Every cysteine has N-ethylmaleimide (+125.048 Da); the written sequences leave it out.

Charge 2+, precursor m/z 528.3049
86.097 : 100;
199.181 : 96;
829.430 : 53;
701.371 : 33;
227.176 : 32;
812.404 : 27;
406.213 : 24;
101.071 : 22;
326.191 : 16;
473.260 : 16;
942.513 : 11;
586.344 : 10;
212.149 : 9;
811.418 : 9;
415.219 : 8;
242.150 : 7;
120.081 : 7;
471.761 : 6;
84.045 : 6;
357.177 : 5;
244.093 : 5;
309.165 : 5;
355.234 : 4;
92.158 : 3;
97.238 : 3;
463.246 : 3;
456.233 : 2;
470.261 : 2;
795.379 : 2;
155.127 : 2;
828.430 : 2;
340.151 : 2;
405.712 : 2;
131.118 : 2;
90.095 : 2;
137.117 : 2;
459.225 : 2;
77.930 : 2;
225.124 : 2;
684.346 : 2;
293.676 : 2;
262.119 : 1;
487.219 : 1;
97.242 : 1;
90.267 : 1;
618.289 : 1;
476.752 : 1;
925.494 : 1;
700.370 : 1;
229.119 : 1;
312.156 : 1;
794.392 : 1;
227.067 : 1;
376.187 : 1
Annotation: y1 +K(+8) = 155.127, y2 +G = 212.149, y3 +N = 326.191, y4 +F = 473.260, y5 +L = 586.344, y5²⁺ = 293.676, y6 +D = 701.371, y7 +Q = 829.430, y7²⁺ = 415.219, y8 +L = 942.513, y8²⁺ = 471.761, b2 +LL = 227.176, b3 +Q = 355.234, b4 +D = 470.261, y1-H2O = 137.117, y3-NH3 = 309.165, y4-NH3 = 456.233, y6-NH3 = 684.346, y7-H2O = 811.418, y7-NH3 = 812.404, y7-H2O²⁺ = 406.213, y8-NH3 = 925.494, y8-NH3²⁺ = 463.246, a2 = 199.181, internal DL = 229.119, internal LQ = 242.150, internal QD = 244.093, internal FN = 262.119, internal LQD = 357.177, internal DLF = 376.187, imm(Q-NH3) = 84.045, imm(L/I) = 86.097, imm(Q) = 101.071, imm(F) = 120.081
Ranked matches:
1) LLQDLFNGK(+8) (0.99)
Modified residues: a heavy SILAC label on K9
Formula: C42[13C]6H78N10[15N]2O14
Precursor error: +4.7 ppm
Matched intensity: 94%
Organism: Drosophila melanogaster
Residues the ladder does not order: none

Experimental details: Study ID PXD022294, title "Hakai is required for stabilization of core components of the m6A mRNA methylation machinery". organism=Drosophila melanogaster. Conditions of this sample: strain: S2R+; material: cells; silac mix: Hakai knockdown (heavy) vs lacZ control knockdown (light), forward. The digesting enzyme was trypsin. Recorded with HCD fragmentation (instrument: Q Exactive Plus).